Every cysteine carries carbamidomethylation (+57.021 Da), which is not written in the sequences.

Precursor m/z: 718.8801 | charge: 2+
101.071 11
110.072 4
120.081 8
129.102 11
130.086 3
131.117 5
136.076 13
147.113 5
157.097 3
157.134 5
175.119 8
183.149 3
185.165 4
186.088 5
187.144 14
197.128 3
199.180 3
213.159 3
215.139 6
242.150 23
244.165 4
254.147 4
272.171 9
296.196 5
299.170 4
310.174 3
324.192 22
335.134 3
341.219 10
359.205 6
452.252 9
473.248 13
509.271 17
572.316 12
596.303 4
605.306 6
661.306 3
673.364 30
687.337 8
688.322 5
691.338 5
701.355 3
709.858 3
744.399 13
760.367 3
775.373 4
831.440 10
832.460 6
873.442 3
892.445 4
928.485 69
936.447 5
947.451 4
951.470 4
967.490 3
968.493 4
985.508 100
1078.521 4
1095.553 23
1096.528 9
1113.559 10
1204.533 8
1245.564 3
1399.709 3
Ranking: {"[-17.0265]-QVLQGPSATVNSPR": "firm"}
PTMs: cyclisation to pyroglutamate on the N-terminus | Formula: C61H101N19O21 | Theoretical neutral mass: 1435.7419 Da | Mass error: +2.6 ppm | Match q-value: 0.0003 | Neutral mass: 1435.746 Da | Order not shown by the fragments: Q1-L3
Ion assignments:
* 985.508 = y10
* 928.485 = y9
* 673.364 = y6
* 242.150 = internal-LQ
* 1095.553 = y11-H2O
* 324.192 = b3
* 509.271 = b5
* 473.248 = y4
* 744.399 = y7
* 572.316 = y5
* 101.071 = Q immonium
* 831.440 = y8
* 341.219 = internal-VLQ
* 1113.559 = y11
* 272.171 = y2
* 452.252 = b4
* 1096.528 = y11-NH3
* 175.119 = y1
* 359.205 = y3
* 296.196 = a3
* 186.088 = internal-QG
* 185.165 = internal-VL-CO
* 299.170 = internal-LQG
* 213.159 = internal-VL
* 967.490 = y10-H2O

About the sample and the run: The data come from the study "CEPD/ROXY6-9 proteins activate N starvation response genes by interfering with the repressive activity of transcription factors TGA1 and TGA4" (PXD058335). The sample was sourced from Arabidopsis thaliana. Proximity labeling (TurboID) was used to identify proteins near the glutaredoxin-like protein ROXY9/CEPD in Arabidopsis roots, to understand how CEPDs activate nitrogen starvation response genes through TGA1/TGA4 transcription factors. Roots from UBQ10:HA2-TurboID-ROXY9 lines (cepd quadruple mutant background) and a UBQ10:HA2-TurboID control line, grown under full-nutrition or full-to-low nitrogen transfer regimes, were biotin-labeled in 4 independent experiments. The sample: strain: Col-0; material: root; treatment: biotin 150 µM, 1 h; extract: streptavidin pull-down of biotinylated proteins. Cleaved with trypsin. Mass spectrometer used: Q Exactive HF. Fragment m/z values are singly charged equivalents where a charge could be assigned, and as recorded otherwise.